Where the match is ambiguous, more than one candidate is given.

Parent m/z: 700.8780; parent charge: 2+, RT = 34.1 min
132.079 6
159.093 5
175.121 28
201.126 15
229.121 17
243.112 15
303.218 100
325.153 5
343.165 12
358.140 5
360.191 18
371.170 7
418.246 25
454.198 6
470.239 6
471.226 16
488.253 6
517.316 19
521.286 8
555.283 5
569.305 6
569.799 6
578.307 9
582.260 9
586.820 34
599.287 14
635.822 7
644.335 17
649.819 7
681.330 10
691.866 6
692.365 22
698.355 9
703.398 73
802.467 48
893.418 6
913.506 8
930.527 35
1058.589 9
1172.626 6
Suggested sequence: LDNQQVWVDKR (confidence 99%)
From protein: dextransucrase (KIJ07_01180, A0ABS7V231)
Protein's organism: Leuconostoc gelidum
Neutral mass: 1399.741 Da
Peaks accounted for:
mz,ion
175.12,y1
303.22,y2
418.25,y3
517.32,y4
703.40,y5
802.47,y6
930.53,y7
1058.59,y8
1172.63,y9
586.82,y9^2+
644.34,y10^2+
229.12,b2
343.17,b3
471.23,b4
599.29,b5
698.36,b6
913.51,y7-NH3
521.29,y8-NH3^2+
578.31,y9-NH3^2+
635.82,y10-NH3^2+
325.15,b3-H2O
454.20,b4-NH3
582.26,b5-NH3
681.33,b6-NH3
201.13,a2
691.87,precursor-H2O^2+
692.37,precursor-NH3^2+
243.11,int NQ
358.14,int DNQ
371.17,int NQQ
470.24,int NQQV
159.09,W immonium

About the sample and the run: Sample details: material: bacterial cells; medium: meat simulation medium; time: exponential growth phase. The enzyme used for digestion was trypsin. Acquisition details: instrument Q Exactive HF-X, fragmentation HCD.